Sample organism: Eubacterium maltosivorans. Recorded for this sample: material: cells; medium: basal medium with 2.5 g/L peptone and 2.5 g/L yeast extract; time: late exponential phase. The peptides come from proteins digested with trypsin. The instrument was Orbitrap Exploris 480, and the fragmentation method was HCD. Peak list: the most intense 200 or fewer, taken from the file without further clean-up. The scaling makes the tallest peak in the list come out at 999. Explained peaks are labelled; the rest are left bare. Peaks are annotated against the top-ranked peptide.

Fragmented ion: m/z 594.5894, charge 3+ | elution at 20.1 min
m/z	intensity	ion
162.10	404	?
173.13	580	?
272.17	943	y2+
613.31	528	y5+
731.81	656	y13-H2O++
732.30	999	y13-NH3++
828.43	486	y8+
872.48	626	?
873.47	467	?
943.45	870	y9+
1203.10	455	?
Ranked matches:
* DSVQYDMDGSAFGHPR	0.90
Modifications: none
Calculated monoisotopic mass: 1780.7475 Da
Explained intensity: 64%
Backbone bonds with an ion: 4 of 15
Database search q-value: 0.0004
Precursor neutral mass: 1780.746 Da
Order taken from the database: D1-M7, G9-A11, F12-H14, P15-R16